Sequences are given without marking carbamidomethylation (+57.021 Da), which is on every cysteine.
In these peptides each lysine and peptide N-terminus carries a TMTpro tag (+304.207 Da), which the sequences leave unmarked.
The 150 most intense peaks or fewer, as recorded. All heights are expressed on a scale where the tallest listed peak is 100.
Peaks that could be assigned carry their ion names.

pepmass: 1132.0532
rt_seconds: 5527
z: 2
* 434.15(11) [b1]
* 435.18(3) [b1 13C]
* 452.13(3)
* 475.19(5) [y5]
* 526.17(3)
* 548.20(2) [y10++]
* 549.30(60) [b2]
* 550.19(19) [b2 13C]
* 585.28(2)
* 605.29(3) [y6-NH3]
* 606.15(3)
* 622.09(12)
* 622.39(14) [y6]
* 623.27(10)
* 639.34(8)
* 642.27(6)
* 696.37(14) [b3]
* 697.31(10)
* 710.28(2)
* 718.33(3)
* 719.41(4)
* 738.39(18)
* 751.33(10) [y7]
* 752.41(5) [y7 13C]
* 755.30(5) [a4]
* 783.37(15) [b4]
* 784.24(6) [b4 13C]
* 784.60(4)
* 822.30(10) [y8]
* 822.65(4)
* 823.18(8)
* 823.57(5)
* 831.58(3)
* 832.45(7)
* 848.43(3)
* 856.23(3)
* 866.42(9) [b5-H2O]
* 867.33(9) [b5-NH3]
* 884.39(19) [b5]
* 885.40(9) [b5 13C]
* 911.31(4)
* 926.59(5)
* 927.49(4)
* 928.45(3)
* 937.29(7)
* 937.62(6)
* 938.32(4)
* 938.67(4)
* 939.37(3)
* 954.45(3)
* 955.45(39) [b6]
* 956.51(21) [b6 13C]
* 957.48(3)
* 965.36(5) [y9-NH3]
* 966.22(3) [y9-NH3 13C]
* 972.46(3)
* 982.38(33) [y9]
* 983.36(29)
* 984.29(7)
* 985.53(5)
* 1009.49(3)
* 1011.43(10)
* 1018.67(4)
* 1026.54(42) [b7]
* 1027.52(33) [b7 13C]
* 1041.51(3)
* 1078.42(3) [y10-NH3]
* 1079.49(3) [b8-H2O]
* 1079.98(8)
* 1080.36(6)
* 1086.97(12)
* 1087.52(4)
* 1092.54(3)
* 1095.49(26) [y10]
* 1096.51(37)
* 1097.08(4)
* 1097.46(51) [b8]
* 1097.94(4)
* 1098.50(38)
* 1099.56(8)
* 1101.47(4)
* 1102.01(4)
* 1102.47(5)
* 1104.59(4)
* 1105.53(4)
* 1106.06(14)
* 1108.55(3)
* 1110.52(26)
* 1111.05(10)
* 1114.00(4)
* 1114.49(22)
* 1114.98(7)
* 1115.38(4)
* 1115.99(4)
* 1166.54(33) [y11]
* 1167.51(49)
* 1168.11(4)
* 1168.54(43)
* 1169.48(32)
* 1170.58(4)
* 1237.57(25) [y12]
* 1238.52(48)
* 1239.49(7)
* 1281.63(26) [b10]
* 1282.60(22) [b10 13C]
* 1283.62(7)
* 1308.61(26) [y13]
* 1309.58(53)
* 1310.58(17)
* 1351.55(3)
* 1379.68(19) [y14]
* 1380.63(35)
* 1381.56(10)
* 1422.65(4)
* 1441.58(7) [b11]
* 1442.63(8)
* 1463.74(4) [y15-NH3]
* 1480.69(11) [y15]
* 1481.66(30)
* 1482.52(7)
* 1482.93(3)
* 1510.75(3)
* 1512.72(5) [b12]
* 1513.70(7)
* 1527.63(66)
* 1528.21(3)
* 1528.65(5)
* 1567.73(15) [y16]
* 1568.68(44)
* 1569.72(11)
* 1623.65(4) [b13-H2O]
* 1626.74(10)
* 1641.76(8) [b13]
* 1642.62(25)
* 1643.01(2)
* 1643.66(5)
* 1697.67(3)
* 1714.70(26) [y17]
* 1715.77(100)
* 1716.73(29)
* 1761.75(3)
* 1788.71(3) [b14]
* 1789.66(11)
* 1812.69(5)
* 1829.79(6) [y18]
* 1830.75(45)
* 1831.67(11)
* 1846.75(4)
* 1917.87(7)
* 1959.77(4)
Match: EDFSTAAAALCAEFGATAR (near certain, 99%)
Chemical formula: C91[13C]7H152N24[15N]2O33S; Calculated mass: 2262.0911 Da; Precursor mass error: +0.3 ppm; Share of listed intensity explained: 37%; Cleavages seen: 14 of 18; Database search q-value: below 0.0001; Source protein: Putative calcium binding protein (KY5_3550c, A0A291QAI0); Observed mass: 2262.092 Da; Order taken from the database: G15-R19

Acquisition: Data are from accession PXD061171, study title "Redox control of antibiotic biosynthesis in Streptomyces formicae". This one is from Streptomyces formicae. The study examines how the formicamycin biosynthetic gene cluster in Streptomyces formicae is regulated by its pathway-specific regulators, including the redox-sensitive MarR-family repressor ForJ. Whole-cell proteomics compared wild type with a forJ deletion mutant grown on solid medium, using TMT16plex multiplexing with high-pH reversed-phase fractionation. The sample: material: whole-cell biomass; medium: SFM agar; time: 5 days growth. Peptides were generated by digestion with trypsin. The measurements used Orbitrap Eclipse as the mass spectrometer and CID for fragmentation. Fragment m/z values are accurate only to about 0.5.